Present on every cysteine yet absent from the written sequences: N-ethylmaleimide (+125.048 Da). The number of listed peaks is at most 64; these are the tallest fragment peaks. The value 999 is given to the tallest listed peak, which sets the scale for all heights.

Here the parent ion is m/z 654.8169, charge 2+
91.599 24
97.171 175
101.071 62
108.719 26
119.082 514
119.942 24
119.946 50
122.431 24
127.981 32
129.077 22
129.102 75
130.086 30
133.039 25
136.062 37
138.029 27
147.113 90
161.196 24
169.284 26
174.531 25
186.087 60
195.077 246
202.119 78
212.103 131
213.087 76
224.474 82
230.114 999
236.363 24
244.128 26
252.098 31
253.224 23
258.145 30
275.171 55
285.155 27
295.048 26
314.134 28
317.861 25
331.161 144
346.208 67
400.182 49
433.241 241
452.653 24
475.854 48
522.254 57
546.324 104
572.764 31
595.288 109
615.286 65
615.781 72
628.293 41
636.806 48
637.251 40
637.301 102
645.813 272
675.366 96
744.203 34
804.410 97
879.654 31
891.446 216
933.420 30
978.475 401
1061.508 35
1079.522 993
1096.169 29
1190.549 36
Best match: TQTSSEELSAQK
Probability correct: 0.99
Also possible: -
Mods: none
Share of listed intensity explained: 66%
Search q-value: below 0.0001
Measured neutral mass: 1307.619 Da
Order not fixed by the main ion series: T1-Q2
Labelled peaks:
ion	m/z
immonium Q	101.07
y1-H2O	129.10
y1-NH3	130.09
y1	147.11
a2	202.12
b2-H2O	212.10
b2-NH3	213.09
b2	230.11
y2-NH3	258.15
y2	275.17
b3-NH3	314.13
b3	331.16
y3	346.21
b4-H2O	400.18
y4	433.24
y5	546.32
y11-H2O^2	595.29
precursor-H2O^2	645.81
y6	675.37
y7	804.41
y8	891.45
y9	978.48
y10-H2O	1061.51
y10	1079.52
y11-NH3	1190.55

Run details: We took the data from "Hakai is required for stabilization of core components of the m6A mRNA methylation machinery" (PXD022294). The specimen is from Drosophila melanogaster. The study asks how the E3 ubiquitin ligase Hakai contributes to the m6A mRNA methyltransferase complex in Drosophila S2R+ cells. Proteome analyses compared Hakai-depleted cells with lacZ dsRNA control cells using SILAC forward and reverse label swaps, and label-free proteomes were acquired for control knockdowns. Sample conditions: strain: S2R+; material: cells; genotype: control knockdown (lacZ dsRNA). Proteins were proteolysed with trypsin. Mass spectrometer: Q Exactive Plus. Fragmentation method: HCD.